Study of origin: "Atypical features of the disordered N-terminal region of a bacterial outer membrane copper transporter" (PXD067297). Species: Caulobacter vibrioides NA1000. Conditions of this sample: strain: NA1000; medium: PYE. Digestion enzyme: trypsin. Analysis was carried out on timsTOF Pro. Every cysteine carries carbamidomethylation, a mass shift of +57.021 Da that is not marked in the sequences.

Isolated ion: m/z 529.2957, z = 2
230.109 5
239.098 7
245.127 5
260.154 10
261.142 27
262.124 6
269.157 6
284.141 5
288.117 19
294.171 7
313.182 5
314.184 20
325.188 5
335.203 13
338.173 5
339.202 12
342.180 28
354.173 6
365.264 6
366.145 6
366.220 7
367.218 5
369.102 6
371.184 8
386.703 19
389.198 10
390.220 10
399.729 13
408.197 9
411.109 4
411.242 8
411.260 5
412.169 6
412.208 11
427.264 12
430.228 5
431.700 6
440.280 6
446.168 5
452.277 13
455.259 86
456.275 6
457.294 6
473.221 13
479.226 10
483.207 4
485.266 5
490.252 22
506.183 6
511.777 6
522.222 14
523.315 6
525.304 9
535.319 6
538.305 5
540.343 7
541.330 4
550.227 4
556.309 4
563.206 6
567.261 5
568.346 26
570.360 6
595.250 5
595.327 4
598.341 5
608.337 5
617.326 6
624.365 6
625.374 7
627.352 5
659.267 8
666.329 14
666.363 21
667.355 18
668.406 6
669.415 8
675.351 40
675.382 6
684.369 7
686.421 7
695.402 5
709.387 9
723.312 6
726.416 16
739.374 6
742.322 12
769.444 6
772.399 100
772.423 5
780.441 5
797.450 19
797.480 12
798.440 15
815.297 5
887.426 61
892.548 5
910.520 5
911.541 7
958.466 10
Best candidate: IGAAAAITQLE 0.99
Mods: none
Elemental formula: C46H80N12O16
Calculated monoisotopic mass: 1056.5815 Da
Error: -4.4 ppm
Explained intensity: 24%
Protein: Putative pterin-4-alpha-carbinolamine dehydratase (CCNA_00245, B8GYB5)
Position in protein: 6-16
Species: Caulobacter vibrioides
Order not fixed by the main ion series: I1-A4
Ions assigned:
* 261.14 = y(2)
* 313.18 = b(4)
* 366.22 = b(5)-H2O
* 371.18 = y(3)-H2O
* 389.20 = y(3)
* 427.26 = a(6)
* 455.26 = b(6)
* 456.28 = ITQL internal
* 473.22 = y(4)-NH3
* 490.25 = y(4)
* 540.34 = a(7)
* 568.35 = b(7)
* 797.45 = b(9)
* 798.44 = y(8)-H2O
* 910.52 = b(10)